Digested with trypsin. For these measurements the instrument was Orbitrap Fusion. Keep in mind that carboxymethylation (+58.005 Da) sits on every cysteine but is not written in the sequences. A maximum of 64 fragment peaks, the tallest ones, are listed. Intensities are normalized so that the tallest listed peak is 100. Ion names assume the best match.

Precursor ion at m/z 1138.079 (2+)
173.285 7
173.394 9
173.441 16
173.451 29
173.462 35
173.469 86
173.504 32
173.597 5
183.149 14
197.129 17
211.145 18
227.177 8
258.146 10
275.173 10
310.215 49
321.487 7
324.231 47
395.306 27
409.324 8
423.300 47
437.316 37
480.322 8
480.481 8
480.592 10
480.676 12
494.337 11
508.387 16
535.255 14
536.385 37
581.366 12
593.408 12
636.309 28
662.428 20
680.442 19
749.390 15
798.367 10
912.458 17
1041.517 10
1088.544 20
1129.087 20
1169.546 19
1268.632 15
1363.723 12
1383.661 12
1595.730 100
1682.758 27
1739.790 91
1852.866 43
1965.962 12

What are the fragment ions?
275.173 y2 +QK, 535.255 y4 +CV, 636.309 y5 +T, 749.390 y6 +L, 912.458 y7 +Y, 1041.517 y8 +E, 1169.546 y9 +Q, 1268.632 y10 +V, 1383.661 y11 +D, 1595.730 y13 +PD, 798.367 y13^2, 1682.758 y14 +S, 1739.790 y15 +G, 1852.866 y16 +L, 1965.962 y17 +I, 1088.544 y19^2 +PL, 197.129 b2 +VP, 310.215 b3 +L, 423.300 b4 +I, 536.385 b5 +L, 593.408 b6 +G, 680.442 b7 +S, 1363.723 b13, 258.146 y2-NH3, 662.428 b7-H2O, 395.306 a4, 508.387 a5, 1129.087 parent-H2O^2, 183.149 internal PL-CO, 211.145 internal PL, 227.177 internal LI, 324.231 internal PLI, 437.316 internal PLIL, 494.337 internal PLILG, 581.366 internal PLILGS

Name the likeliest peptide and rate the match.
VPLILGSPDDVQEYLTCVQK
Match confidence: near certain, 99%

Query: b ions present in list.
b2, b3, b4, b5, b6, b7 and b13.

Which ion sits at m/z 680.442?
Peak at m/z 680.442, assigned b7: the first 7 residues (VPLILGS), charge 1+.